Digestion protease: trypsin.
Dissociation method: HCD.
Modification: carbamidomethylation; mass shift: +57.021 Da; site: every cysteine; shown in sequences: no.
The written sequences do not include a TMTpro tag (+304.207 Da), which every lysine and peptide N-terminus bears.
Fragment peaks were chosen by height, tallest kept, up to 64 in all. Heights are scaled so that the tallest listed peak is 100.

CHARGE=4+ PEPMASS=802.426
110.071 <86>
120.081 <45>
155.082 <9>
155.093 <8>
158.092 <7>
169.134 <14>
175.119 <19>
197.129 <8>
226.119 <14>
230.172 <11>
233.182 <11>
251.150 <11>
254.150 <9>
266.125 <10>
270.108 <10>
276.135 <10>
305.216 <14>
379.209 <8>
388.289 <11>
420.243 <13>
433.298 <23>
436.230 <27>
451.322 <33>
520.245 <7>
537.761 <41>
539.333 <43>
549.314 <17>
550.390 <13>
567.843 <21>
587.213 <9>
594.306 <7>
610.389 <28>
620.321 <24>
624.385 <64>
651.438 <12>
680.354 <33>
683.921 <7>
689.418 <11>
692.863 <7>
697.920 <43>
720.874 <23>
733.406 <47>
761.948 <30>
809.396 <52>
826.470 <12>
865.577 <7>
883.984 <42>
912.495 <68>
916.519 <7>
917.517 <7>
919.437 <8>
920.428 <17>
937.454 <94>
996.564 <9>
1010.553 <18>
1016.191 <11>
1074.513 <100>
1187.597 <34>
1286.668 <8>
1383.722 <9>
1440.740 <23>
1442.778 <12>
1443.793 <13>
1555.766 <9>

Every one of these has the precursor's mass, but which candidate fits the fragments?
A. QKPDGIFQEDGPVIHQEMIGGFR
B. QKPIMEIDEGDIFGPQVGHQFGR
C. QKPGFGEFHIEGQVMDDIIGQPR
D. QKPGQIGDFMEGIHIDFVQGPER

The answer is A, QKPDGIFQEDGPVIHQEMIGGFR.

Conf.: very strong, 99%
Ions assigned:
175.119: y1
379.209: y3
436.230: y4
549.314: y5
680.354: y6
809.396: y7
937.454: y8
1074.513: y9
537.761: y9^2
1187.597: y10
594.306: y10^2
1286.668: y11
1383.722: y12
1440.740: y13
720.874: y13^2
1555.766: y14
865.577: b2
539.333: b4^2
567.843: b5^2
624.385: b6^2
697.920: b7^2
761.948: b8^2
826.470: b9^2
883.984: b10^2
912.495: b11^2
1010.553: b13^2
158.092: y1-NH3
919.437: y8-H2O
920.428: y8-NH3
155.082: internal GP
169.134: internal PV-CO
197.129: internal PV
251.150: internal IH
254.150: internal GPV
266.125: internal HQ
270.108: internal PDG
276.135: internal FQ
110.071: Imm-H
120.081: Imm-F
305.216: tag ion